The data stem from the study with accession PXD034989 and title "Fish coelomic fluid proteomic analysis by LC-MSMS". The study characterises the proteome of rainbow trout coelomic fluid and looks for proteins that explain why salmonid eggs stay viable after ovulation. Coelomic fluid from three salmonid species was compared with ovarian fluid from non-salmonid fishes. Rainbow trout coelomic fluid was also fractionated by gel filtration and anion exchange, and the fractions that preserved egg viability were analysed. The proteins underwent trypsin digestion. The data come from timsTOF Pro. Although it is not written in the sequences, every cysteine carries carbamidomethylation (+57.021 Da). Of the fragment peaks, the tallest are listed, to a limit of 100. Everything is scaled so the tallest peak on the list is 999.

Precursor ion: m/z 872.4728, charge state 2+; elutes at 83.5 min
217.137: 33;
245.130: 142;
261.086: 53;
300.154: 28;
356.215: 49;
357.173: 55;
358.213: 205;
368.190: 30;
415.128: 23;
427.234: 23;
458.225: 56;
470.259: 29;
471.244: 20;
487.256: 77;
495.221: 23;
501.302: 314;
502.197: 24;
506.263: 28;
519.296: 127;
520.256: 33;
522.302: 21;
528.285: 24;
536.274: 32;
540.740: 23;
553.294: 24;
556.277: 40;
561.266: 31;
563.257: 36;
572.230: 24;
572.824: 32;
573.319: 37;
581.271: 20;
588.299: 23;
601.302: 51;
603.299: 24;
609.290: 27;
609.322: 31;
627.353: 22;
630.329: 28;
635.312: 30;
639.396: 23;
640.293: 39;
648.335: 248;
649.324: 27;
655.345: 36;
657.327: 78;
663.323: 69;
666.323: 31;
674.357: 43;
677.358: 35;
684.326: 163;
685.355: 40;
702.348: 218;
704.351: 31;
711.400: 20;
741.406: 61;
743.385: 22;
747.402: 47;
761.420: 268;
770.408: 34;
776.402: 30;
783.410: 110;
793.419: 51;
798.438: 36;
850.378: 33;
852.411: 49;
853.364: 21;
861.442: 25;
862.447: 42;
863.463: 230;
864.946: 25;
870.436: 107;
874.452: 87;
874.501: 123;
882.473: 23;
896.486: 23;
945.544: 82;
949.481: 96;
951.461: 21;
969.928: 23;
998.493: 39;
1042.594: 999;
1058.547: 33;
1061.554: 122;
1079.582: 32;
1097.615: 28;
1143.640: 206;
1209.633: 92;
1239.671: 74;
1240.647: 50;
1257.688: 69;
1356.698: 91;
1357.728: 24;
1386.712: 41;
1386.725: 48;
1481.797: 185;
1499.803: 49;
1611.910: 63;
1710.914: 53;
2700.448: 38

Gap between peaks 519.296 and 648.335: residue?
The spacing of 129.039 matches glutamate (E), whose residue mass is 129.043.

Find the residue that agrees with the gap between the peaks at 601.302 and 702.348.
The separation is 101.046, consistent with threonine (T) at residue mass 101.048.

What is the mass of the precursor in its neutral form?
That works out to 1742.931 Da: (m/z − 1.00728) × 2.

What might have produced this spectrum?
{"MLLENTPALIEMQIK": 0.99}

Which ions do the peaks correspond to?
217.137	a2
245.130	b2
356.215	LLE internal
357.173	LEN internal
358.213	b3
458.225	LENT internal
470.259	LLEN internal
487.256	b4
519.296	y4
601.302	b5
630.329	y5-H2O
648.335	y5
655.345	PALIEM internal
684.326	b6-H2O
685.355	y12-NH3^2
702.348	b6
741.406	y13-H2O^2
761.420	y6
798.438	y14-NH3^2
863.463	parent-H2O^2
870.436	b8
874.501	y7
945.544	y8
1042.594	y9
1079.582	b10-NH3
1143.640	y10
1239.671	y11-H2O
1240.647	y11-NH3
1257.688	y11
1356.698	b12
1386.725	y12
1481.797	y13-H2O
1499.803	y13